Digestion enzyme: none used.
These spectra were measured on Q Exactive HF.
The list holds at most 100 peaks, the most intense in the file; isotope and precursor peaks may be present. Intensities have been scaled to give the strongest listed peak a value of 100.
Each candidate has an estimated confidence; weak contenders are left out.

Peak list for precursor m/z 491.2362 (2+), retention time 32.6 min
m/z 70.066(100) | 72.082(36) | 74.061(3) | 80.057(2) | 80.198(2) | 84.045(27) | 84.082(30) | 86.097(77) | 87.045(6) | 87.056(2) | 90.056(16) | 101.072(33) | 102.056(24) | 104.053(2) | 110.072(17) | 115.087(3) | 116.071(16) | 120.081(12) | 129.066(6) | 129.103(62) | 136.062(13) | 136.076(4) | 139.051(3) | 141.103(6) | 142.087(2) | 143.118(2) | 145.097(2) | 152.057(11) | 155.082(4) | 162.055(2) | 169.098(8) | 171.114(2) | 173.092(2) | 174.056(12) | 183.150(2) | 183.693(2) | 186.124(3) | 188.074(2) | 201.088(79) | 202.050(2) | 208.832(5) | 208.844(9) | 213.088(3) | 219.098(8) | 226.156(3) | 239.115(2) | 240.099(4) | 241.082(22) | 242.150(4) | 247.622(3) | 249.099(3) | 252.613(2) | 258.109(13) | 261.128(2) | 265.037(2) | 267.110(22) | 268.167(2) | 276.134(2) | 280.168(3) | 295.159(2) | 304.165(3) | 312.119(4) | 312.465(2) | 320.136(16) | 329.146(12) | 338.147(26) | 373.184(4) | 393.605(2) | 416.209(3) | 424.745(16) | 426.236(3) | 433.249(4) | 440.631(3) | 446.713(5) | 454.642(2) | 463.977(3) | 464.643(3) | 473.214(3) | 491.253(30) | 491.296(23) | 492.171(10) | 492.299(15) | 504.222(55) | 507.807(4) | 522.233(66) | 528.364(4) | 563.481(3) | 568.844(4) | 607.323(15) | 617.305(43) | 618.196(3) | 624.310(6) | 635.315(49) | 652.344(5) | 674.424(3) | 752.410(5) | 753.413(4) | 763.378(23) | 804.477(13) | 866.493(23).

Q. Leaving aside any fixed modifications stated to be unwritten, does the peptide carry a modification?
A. Modifications to report: none.

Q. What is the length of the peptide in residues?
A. Its length is 9 residues.

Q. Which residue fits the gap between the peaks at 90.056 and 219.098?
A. Here the gap is 129.042, a match for glutamate (E) with its residue mass of 129.043.

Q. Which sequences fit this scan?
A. HEAPSLQEA
Confidence: 0.99

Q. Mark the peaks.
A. 70.066: immonium P | 201.088: y2-H2O | 86.097: immonium L/I | 522.233: b5 | 504.222: b5-H2O | 635.315: b6 | 617.305: b6-H2O | 101.072: immonium Q | 84.045: immonium E-H2O | 338.147: b3 | 102.056: immonium E | 763.378: b7 | 267.110: b2 | 110.072: immonium H | 90.056: y1 | 320.136: b3-H2O | 607.323: a6 | 258.109: int. QE | 329.146: y3-H2O | 219.098: y2 | 169.098: int. AP | 141.103: int. AP-CO | 446.713: b8++ | 240.099: int. QE-H2O | 373.184: b7-H2O++ | 242.150: int. LQ | 426.236: int. PSLQ | 249.099: b2-H2O | 239.115: a2 | 252.613: b5-H2O++

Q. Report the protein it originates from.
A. Zinc finger CCCH domain-containing protein 3 (ZC3H3, Q8IXZ2), residues 888 to 896.

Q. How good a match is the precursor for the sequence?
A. Using the theoretical m/z of 491.2354, one obtains an error of +1.6 ppm.

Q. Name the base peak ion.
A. m/z 70.066 is labelled immonium P, which refers to the immonium ion of proline.